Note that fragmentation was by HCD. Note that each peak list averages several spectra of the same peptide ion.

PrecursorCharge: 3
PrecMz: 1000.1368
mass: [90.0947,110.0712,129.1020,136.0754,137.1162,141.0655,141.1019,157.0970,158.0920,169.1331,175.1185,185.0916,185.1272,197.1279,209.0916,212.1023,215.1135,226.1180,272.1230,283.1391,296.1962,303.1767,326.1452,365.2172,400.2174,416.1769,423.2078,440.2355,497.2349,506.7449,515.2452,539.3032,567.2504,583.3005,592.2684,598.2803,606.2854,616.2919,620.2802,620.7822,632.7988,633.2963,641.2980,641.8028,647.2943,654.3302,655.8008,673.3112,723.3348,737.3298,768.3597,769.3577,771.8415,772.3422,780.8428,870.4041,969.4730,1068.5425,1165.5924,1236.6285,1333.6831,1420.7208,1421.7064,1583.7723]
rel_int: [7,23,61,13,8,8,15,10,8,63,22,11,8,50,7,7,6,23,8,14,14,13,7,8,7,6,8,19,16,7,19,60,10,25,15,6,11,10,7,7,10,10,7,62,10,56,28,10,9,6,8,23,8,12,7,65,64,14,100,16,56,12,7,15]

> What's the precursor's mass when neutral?
M = (m/z − 1.00728) × 3 = 2997.389 Da.

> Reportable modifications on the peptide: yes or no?
Yes, this peptide carries carbamidomethylation on M13.

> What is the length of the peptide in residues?
Its length is 29 residues.

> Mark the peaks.
y10 (1165.5924), y7 (870.4041), y8 (969.4730), internal PV-CO (169.1331), a2 (129.1020), y4 (539.3032), y12 (1333.6831), y5 (654.3302), internal PV (197.1279), y10 2+ (583.3005), y6 (769.3577), imm. H (110.0712), y1 (175.1185), y3 (440.2355), b5 (515.2452), y11 (1236.6285), b5-H2O (497.2349), y14 (1583.7723), y9 (1068.5425), internal PVV (296.1962), y2 (303.1767), imm. Y (136.0754), y13 (1420.7208), internal SP (185.0916), b6 (616.2919), b2 (157.0970), b7 (673.3112), internal PAPV (365.2172), y3-NH3 (423.2078), y1-NH3 (158.0920), b3 (272.1230), y13 13C (1421.7064), internal PN (212.1023), b16-H2O 2+ (780.8428), b4 (400.2174), internal GDKD (416.1769), b6-H2O (598.2803)

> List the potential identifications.
VGDKDTGPNTGGM(cam)GAYSPAPVVTDDVHQR
Certainty: near certain